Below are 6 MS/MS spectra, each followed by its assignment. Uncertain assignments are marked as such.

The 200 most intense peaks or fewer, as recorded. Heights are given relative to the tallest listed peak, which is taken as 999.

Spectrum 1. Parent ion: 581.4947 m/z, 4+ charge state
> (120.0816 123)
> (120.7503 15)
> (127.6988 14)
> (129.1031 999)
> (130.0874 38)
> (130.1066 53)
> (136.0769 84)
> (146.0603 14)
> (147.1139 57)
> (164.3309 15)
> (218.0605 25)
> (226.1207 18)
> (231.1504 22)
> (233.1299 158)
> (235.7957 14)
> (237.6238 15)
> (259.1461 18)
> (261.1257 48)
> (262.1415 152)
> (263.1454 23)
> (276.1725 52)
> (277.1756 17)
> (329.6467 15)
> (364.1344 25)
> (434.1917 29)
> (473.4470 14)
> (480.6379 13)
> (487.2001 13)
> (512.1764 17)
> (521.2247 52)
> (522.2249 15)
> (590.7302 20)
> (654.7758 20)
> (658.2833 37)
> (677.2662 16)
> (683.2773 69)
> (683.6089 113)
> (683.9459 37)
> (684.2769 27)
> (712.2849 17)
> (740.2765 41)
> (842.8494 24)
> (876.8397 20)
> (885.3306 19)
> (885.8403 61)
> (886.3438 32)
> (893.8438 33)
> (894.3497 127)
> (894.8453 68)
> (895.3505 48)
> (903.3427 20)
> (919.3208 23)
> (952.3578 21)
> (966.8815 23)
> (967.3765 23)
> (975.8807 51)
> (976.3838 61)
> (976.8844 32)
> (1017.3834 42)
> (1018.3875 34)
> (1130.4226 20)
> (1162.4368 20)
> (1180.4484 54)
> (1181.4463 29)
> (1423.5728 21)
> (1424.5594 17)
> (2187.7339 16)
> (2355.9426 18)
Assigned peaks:
imm(F)	120.0816
y1-H2O	129.1031
y1-NH3	130.0874
y1-H2O 13C	130.1066
imm(Y)	136.0769
y1	147.1139
int CN	218.0605
int PY-CO	233.1299
b2-NH3	259.1461
int PY	261.1257
y2	262.1415
y2 13C	263.1454
b2	276.1725
b2 13C	277.1756
y6++	329.6467
int PYC	364.1344
y4	434.1917
y5	521.2247
int DKYD	522.2249
y10++	590.7302
y11++	654.7758
y6	658.2833
y17+++	683.2773
y17+++ 13C	683.6089
y17+++ 13C2	683.9459
y17+++ 13C3	684.2769
y12++	712.2849
int PYCNFD	740.2765
y14++	842.8494
y8-NH3	885.3306
y15-NH3++	885.8403
y15-NH3++ 13C	886.3438
y15++	894.3497
y15++ 13C	894.8453
y15++ 13C2	895.3505
y16-H2O++	966.8815
y16-H2O++ 13C	967.3765
y16++	975.8807
y16++ 13C	976.3838
y16++ 13C2	976.8844
y9	1017.3834
y9 13C	1018.3875
y10-H2O	1162.4368
y10	1180.4484
y10 13C	1181.4463
y12	1423.5728
Peptide: FKPYCNFDKYDEDHSGDDK
Match confidence: 99%

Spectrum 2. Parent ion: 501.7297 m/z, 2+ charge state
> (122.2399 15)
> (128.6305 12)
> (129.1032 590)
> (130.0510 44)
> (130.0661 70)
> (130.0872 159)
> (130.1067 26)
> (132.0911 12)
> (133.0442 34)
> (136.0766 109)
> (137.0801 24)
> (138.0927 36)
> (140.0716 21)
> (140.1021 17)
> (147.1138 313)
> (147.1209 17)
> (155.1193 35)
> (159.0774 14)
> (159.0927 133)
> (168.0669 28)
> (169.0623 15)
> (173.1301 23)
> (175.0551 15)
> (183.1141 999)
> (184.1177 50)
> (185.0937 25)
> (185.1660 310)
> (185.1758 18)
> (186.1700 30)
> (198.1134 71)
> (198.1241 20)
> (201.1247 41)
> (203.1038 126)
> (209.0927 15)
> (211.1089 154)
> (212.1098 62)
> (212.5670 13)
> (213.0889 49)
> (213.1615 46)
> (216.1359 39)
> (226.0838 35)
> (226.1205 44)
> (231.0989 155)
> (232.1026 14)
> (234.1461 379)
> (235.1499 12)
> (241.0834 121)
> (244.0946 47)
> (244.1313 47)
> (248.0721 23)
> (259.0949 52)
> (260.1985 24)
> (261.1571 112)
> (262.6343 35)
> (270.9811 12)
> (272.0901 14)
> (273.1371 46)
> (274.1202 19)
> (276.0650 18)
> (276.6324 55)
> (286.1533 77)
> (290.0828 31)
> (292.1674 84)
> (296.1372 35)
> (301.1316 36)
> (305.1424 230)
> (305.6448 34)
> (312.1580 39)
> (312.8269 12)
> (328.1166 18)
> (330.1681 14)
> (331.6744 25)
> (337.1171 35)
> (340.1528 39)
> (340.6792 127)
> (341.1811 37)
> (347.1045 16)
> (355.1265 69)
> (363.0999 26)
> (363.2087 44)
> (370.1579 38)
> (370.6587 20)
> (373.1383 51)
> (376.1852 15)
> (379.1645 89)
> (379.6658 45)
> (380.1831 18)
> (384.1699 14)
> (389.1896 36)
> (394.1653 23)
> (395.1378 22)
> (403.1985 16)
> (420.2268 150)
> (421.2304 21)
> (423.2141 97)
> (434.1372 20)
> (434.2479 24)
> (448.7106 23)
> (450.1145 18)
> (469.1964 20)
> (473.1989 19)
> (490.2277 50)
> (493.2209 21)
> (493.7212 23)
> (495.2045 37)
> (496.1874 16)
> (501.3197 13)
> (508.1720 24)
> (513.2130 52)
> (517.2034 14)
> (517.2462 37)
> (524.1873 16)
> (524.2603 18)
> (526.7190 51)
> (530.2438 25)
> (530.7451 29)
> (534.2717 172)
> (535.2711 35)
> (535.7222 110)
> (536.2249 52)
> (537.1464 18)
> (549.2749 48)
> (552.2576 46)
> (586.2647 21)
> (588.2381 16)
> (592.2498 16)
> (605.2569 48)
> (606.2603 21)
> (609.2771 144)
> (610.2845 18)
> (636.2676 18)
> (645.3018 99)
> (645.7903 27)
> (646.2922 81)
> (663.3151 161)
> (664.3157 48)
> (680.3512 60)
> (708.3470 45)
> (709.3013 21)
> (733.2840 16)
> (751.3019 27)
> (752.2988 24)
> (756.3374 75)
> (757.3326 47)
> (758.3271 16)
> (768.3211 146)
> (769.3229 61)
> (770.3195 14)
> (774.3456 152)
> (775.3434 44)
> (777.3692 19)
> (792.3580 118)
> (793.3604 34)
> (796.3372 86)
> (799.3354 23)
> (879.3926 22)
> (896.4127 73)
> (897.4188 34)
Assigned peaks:
y1-H2O	129.1032
y1-NH3	130.0872
y1	147.1138
imm(W)	159.0927
a2	183.1141
a2 13C	184.1177
b2	211.1089
y2-H2O	216.1359
y2	234.1461
y2 13C	235.1499
a3	312.1580
b3	340.1528
int EEN-H2O	355.1265
int EEN	373.1383
y3-NH3	403.1985
y3	420.2268
y3 13C	421.2304
b4	469.1964
prec-NH3++	493.2209
prec-NH3++ 13C	493.7212
y4-NH3	517.2462
y4	534.2717
y4 13C	535.2711
y5-H2O	645.3018
y5-NH3	646.2922
y5	663.3151
y5 13C	664.3157
y6-H2O	774.3456
y6-H2O 13C	775.3434
y6	792.3580
y6 13C	793.3604
Peptide: [Glu->pyro-Glu]-EVEENWSK
Match confidence: 75%
Alternatives: something unlisted 25%

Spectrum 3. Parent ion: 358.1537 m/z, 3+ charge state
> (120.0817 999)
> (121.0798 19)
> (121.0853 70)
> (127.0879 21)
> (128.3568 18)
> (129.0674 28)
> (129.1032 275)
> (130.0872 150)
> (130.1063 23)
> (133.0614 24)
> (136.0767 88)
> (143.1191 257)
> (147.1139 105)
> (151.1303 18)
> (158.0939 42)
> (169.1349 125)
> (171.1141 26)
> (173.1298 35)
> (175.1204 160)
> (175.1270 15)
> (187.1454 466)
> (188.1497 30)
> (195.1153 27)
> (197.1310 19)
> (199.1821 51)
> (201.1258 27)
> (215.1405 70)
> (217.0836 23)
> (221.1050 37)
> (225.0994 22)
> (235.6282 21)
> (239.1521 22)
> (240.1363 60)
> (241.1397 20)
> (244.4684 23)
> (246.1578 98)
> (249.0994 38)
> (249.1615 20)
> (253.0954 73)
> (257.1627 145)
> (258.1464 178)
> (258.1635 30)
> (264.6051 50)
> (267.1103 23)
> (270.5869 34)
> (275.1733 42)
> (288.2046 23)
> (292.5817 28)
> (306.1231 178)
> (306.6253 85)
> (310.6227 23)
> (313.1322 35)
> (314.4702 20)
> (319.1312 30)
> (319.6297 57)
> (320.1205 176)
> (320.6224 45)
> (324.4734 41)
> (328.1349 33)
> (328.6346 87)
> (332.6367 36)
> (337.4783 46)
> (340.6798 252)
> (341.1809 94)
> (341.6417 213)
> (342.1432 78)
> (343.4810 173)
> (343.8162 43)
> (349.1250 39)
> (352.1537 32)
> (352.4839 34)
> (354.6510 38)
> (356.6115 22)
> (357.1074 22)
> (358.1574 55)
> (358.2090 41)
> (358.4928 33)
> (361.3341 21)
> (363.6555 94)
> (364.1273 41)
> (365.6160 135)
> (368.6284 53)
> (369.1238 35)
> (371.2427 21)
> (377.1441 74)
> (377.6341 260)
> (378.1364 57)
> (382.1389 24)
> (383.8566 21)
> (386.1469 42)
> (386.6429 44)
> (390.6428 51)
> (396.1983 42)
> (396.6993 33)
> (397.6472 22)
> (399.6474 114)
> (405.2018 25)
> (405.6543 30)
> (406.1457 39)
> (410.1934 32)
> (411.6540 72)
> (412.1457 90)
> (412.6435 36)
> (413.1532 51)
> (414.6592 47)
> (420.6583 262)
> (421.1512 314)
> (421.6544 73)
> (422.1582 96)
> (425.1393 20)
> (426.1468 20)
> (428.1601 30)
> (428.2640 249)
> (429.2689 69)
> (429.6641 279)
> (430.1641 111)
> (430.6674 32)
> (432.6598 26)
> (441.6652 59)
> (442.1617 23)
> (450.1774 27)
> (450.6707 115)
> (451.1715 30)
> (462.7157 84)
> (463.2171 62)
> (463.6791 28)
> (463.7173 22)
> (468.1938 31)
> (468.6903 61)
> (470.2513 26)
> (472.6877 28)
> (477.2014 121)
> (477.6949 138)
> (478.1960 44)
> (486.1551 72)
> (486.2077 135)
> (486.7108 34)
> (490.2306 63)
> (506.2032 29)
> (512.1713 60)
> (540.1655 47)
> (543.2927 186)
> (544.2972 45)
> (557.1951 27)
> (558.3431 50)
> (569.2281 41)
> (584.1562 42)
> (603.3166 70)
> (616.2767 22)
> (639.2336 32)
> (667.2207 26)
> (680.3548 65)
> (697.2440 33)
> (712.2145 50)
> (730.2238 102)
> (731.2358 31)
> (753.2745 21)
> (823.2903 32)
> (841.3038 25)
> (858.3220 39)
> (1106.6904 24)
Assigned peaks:
y1-H2O	129.1032
y1-NH3	130.0872
y1-H2O 13C	130.1063
y1	147.1139
a2	187.1454
a2 13C	188.1497
b2-H2O	197.1310
b2	215.1405
y2-H2O	257.1627
y2-NH3	258.1464
y2-H2O 13C	258.1635
y4-NH3++	270.5869
y2	275.1733
y5-H2O++	319.6297
y5-NH3++	320.1205
y5-NH3++ 13C	320.6224
y8+++	324.4734
y5++	328.6346
prec-H2O+++	352.1537
prec-NH3+++	352.4839
prec+++	358.1574
prec+++ 13C	358.4928
y6-H2O++	377.1441
y6-NH3++	377.6341
y6-NH3++ 13C	378.1364
y6++	386.1469
y7-H2O++	420.6583
y7-NH3++	421.1512
y7-NH3++ 13C	421.6544
y7++	429.6641
y7++ 13C	430.1641
y7++ 13C2	430.6674
y8-H2O++	477.2014
y8-NH3++	477.6949
y8-NH3++ 13C	478.1960
y8++	486.2077
y8++ 13C	486.7108
y4-NH3	540.1655
y4	557.1951
y5-NH3	639.2336
y6-H2O	753.2745
y7	858.3220
Peptide: TLSDVEDQK plus a calcium ion in place of two protons (+37.947 Da), site not determined
Match confidence: 90%

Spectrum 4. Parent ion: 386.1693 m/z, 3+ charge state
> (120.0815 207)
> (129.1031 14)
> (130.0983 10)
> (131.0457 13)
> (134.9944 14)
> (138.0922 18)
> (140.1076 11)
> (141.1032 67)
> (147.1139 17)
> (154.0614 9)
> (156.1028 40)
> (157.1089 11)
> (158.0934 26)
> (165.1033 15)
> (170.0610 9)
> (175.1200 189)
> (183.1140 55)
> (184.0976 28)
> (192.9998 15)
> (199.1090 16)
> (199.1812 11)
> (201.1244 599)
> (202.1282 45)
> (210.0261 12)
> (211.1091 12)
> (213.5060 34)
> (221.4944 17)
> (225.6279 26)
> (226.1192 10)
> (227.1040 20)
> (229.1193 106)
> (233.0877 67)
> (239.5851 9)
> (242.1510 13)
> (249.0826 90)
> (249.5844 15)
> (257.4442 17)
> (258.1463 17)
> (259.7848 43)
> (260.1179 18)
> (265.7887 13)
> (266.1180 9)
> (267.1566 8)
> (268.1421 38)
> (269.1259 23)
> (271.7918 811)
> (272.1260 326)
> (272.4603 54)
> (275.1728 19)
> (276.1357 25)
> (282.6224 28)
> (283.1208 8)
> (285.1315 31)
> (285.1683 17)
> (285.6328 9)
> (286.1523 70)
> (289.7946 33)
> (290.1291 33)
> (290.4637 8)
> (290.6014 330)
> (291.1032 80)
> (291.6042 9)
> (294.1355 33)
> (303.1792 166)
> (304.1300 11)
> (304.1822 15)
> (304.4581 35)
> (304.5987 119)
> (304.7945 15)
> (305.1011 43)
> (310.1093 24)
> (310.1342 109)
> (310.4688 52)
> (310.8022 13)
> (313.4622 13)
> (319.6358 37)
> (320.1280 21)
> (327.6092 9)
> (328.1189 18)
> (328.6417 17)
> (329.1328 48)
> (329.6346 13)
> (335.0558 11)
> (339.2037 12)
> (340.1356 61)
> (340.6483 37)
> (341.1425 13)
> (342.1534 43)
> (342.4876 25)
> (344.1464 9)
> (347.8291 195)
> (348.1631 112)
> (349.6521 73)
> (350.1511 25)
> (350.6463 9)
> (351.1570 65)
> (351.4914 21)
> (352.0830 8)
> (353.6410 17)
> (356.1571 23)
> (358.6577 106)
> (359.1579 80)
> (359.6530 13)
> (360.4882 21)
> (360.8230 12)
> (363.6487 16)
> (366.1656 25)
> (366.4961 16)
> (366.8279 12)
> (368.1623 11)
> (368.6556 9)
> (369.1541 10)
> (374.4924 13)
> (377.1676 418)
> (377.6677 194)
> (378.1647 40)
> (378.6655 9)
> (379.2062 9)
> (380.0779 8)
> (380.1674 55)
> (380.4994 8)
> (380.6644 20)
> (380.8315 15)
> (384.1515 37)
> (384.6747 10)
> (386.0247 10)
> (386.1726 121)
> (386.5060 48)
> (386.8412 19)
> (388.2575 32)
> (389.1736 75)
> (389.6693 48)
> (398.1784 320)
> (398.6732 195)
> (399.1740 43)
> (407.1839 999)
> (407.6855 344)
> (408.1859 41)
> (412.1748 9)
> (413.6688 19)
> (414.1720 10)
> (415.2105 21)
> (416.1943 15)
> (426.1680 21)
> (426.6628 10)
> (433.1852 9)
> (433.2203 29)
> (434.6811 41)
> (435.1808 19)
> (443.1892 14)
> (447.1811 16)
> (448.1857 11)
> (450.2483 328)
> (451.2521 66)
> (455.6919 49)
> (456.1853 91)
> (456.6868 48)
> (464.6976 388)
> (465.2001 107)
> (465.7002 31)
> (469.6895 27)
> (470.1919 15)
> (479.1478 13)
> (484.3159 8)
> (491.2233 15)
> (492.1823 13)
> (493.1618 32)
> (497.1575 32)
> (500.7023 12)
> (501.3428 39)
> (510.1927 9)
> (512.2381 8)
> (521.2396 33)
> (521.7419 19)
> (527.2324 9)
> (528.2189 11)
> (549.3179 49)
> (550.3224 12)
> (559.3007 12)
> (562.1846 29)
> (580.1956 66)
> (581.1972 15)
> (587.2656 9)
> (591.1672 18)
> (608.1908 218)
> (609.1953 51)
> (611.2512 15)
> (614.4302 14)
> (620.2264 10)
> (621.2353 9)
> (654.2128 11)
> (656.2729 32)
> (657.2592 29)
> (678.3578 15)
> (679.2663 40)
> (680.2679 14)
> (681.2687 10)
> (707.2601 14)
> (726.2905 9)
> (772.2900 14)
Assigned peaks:
imm(F)	120.0815
y1-H2O	157.1089
y1-NH3	158.0934
y1	175.1200
a2	201.1244
a2 13C	202.1282
b2-H2O	211.1091
y3++	225.6279
b2	229.1193
y6+++	271.7918
y6+++ 13C	272.1260
y6+++ 13C2	272.4603
int FQ	276.1357
y2-H2O	285.1683
y2-NH3	286.1523
y2	303.1792
y2 13C	304.1822
y7+++	310.1342
y7+++ 13C	310.4688
y7+++ 13C2	310.8022
b3	344.1464
y8+++	347.8291
y8+++ 13C	348.1631
y5-H2O++	349.6521
y5-H2O++ 13C	350.1511
y5++	358.6577
y5++ 13C	359.1579
int DPE[Cation:Ca]	380.0779
prec-H2O+++	380.1674
prec-H2O+++ 13C	380.4994
prec+++	386.1726
prec+++ 13C	386.5060
prec+++ 13C2	386.8412
y6-H2O++	398.1784
y6-NH3++	398.6732
y6-NH3++ 13C	399.1740
y6++	407.1839
y6++ 13C	407.6855
y6++ 13C2	408.1859
y3-NH3	433.2203
y3	450.2483
y3 13C	451.2521
y7-H2O++	455.6919
y7-NH3++	456.1853
y7-NH3++ 13C	456.6868
y7++	464.6976
y7++ 13C	465.2001
y7++ 13C2	465.7002
int DPE[Cation:Ca]V	479.1478
int LDPE[Cation:Ca]	493.1618
y8-H2O++	512.2381
y8++	521.2396
y8++ 13C	521.7419
y4	549.3179
y4 13C	550.3224
a5	580.1956
a5 13C	581.1972
b5	608.1908
b5 13C	609.1953
a6	679.2663
a6 13C	680.2679
a6 13C2	681.2687
b6	707.2601
Peptide: DLDPEVFQR with a calcium ion in place of two protons (+37.947 Da); the site is not settled
Match confidence: 90%

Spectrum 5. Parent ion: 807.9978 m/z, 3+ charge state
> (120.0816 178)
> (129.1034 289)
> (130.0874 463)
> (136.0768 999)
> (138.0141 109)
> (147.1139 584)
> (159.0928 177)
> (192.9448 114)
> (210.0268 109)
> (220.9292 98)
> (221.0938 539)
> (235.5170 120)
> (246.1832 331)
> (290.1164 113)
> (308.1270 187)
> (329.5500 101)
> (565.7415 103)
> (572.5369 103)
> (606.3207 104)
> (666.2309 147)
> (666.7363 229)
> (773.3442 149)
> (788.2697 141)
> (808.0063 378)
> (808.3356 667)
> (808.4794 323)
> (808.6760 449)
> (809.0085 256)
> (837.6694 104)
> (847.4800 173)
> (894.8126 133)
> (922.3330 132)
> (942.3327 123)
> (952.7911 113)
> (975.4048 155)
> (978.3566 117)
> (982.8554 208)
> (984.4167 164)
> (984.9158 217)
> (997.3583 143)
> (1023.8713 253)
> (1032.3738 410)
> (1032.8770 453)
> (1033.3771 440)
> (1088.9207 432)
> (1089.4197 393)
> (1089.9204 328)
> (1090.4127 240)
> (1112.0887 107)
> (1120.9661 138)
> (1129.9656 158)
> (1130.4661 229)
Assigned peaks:
imm(F)	120.0816
y1-H2O	129.1034
y1-NH3	130.0874
imm(Y)	136.0768
y1	147.1139
b2	221.0938
y2	246.1832
b3-H2O	290.1164
b3	308.1270
y14++	773.3442
b13++	788.2697
prec+++	808.0063
prec+++ 13C	808.3356
prec+++ 13C2	808.6760
prec+++ 13C3	809.0085
y8	847.4800
y17-H2O++	975.4048
y17++	984.4167
y17++ 13C	984.9158
b18++	1032.3738
b18++ 13C	1032.8770
b18++ 13C2	1033.3771
b19++	1088.9207
b19++ 13C	1089.4197
b19++ 13C2	1089.9204
b19++ 13C3	1090.4127
y20-H2O++	1120.9661
y20++	1129.9656
y20++ 13C	1130.4661
Peptide: YGSFFC[Carbamidomethyl]DC[Carbamidomethyl]GAKEDGSC[Carbamidomethyl]LALVK with a calcium ion in place of two protons (+37.947 Da) (unlocalised)
Match confidence: 40%
Alternatives: something unlisted 60%

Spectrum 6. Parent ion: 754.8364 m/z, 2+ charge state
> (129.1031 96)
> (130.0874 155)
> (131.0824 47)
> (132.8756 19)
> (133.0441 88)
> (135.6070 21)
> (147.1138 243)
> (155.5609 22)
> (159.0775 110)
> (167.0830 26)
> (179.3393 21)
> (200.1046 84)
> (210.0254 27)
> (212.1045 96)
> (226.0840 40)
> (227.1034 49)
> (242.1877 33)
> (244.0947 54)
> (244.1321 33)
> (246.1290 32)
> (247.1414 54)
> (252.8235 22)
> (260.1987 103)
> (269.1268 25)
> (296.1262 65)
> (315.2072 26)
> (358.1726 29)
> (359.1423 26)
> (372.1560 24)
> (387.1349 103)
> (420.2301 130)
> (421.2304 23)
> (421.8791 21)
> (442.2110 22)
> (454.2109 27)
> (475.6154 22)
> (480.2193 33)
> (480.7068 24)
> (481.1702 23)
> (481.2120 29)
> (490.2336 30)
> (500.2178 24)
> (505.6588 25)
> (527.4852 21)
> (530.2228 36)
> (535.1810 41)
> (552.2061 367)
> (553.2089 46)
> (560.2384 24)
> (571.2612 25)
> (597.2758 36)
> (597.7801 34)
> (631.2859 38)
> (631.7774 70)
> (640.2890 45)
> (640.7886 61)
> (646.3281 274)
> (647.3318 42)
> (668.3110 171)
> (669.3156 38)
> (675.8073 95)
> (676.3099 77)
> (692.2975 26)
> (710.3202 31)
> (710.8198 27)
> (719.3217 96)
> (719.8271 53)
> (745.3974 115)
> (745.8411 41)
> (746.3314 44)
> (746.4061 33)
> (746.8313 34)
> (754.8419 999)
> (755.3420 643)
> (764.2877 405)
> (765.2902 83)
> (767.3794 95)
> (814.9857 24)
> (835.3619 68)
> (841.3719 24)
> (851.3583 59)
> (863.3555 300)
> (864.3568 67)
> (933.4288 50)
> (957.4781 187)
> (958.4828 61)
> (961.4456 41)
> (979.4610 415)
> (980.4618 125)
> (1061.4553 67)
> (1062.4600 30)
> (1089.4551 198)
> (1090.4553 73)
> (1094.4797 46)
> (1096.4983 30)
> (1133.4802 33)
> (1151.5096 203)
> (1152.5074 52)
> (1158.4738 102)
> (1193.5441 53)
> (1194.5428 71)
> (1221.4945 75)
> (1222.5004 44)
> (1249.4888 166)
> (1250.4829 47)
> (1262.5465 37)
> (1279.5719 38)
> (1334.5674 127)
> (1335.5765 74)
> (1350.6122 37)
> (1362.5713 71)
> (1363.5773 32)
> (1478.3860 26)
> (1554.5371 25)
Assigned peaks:
y1-H2O	129.1031
y1-NH3	130.0874
a2	131.0824
imm(C(cam))	133.0441
y1	147.1138
b2	159.0775
int AQ	200.1046
b3-H2O	212.1045
int PE	227.1034
y2-H2O	242.1877
y2	260.1987
b4	358.1726
int PEC[Carbamidomethyl]	387.1349
y3	420.2301
y3 13C	421.2304
int PEC[Carbamidomethyl]L	500.2178
b6-NH3	535.1810
b6	552.2061
b6 13C	553.2089
y11-H2O++	631.2859
y11-NH3++	631.7774
y11++	640.2890
y11++ 13C	640.7886
y5	646.3281
y5 13C	647.3318
y12++	675.8073
y12++ 13C	676.3099
y13-H2O++	710.3202
y13-H2O++ 13C	710.8198
y13++	719.3217
y13++ 13C	719.8271
y6	745.3974
prec-H2O++	745.8411
prec-NH3++	746.3314
y6 13C	746.4061
prec-NH3++ 13C	746.8313
prec++	754.8419
prec++ 13C	755.3420
b8	764.2877
b8 13C	765.2902
a9	835.3619
b9	863.3555
b9 13C	864.3568
y8	957.4781
y8 13C	958.4828
a11	1061.4553
a11 13C	1062.4600
b11	1089.4551
b11 13C	1090.4553
y9	1094.4797
y10	1151.5096
y10 13C	1152.5074
a12	1221.4945
a12 13C	1222.5004
b12	1249.4888
b12 13C	1250.4829
y11-NH3	1262.5465
y11	1279.5719
a13	1334.5674
a13 13C	1335.5765
y12	1350.6122
b13	1362.5713
b13 13C	1363.5773
Peptide: ASAQGDPDVPEC[Carbamidomethyl]LK with a sodium ion in place of a proton (+21.982 Da) (unlocalised)
Match confidence: 90%

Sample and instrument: Peptides were produced with trypsin as the protease. Acquisition details: instrument Orbitrap Exploris 480, fragmentation HCD.